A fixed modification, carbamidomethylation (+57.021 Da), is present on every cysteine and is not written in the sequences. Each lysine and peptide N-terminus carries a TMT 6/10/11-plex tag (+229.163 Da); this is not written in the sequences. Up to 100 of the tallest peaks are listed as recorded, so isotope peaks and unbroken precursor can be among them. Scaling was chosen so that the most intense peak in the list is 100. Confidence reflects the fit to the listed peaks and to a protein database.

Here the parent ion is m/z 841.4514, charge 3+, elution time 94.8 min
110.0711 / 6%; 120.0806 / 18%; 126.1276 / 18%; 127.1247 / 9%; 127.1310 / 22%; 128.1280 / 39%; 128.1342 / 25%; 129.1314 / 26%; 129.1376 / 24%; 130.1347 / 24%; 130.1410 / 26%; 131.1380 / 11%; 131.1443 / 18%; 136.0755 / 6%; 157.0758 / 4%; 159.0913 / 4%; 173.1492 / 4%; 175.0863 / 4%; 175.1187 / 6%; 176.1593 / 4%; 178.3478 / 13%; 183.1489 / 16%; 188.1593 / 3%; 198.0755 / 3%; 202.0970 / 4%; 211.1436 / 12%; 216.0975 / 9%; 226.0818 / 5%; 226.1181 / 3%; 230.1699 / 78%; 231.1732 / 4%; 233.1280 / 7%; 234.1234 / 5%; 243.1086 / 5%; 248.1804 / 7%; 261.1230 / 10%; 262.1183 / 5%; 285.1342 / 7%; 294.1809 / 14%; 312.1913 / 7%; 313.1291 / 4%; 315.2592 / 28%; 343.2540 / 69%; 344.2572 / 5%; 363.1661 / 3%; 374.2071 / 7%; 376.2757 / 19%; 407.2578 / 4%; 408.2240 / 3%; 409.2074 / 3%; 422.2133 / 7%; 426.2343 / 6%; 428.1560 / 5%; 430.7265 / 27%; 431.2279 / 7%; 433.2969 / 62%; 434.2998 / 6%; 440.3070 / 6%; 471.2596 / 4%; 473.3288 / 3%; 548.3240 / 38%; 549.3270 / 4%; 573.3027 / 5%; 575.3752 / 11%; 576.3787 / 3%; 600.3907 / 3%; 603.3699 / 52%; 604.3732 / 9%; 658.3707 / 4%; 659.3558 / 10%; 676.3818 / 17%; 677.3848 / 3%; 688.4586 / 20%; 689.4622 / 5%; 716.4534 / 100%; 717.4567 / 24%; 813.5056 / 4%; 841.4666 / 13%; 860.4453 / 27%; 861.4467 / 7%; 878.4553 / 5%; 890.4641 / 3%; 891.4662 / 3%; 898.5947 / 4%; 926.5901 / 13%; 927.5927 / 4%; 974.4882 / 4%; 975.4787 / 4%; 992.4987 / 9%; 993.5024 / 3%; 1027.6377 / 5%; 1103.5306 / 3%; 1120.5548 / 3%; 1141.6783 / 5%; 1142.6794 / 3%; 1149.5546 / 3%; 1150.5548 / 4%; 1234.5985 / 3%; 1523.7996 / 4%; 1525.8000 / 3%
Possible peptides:
- IPYLPITNFNQNW[Oxidation]QDGK: probable, 90%
Formula: C111[13C]8H178N26[15N]2O32
Calculated mass: 2521.3371 Da
Error: -1.9 ppm
Measured neutral mass: 2521.332 Da
Peak identities: y1+ 376.2757, y2+ 433.2969, y3+ 548.3240, y4+ 676.3818, y5+ 878.4553, y6+ 992.4987, y7+ 1120.5548, y8+ 1234.5985, b1+ 343.2540, b2+ 440.3070, b3+ 603.3699, b4+ 716.4534, b5+ 813.5056, b6+ 926.5901, b7+ 1027.6377, b8+ 1141.6783, y4-H2O+ 658.3707, y4-NH3+ 659.3558, y5-H2O+ 860.4453, y5-H2O++ 430.7265, y6-H2O+ 974.4882, y6-NH3+ 975.4787, y7-NH3+ 1103.5306, a1+ 315.2592, a3+ 575.3752, a4+ 688.4586, a6+ 898.5947, internal-LP-CO 183.1489, internal-LP 211.1436, internal-TN 216.0975, internal-PY-CO 233.1280, internal-NF-CO 234.1234, internal-NQ 243.1086, internal-PY 261.1230, internal-NF 262.1183, internal-PIT-H2O 294.1809, internal-PIT 312.1913, internal-TNF 363.1661, internal-PYL 374.2071, internal-PITN 426.2343, internal-PYLP 471.2596, internal-PITNF 573.3027, immonium F 120.0806, immonium Y 136.0755, immonium W 159.0913, tag ion 230.1699, reporter ion 126.1276, reporter ion 127.1247, reporter ion 127.1310, reporter ion 128.1280, reporter ion 128.1342, reporter ion 129.1314, reporter ion 129.1376, reporter ion 130.1347, reporter ion 130.1410, reporter ion 131.1380, reporter ion 131.1443, tag ion 13C 231.1732, b1+ 13C 344.2572, y5-H2O++ 13C 431.2279, y2+ 13C 434.2998, y3+ 13C 549.3270, a3+ 13C 576.3787, b3+ 13C 604.3732, y4+ 13C 677.3848, a4+ 13C 689.4622, b4+ 13C 717.4567, y5-H2O+ 13C 861.4467, b6+ 13C 927.5927, y6+ 13C 993.5024, b8+ 13C 1142.6794

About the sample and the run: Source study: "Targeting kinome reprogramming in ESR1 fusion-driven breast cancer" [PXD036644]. The study's record names Homo sapiens and Mus musculus. Experimental condition: material: patient-derived xenograft tumor; clinical group: ER-positive breast cancer; fraction: 05. The sample was digested using trypsin. Setup: LTQ Orbitrap, HCD.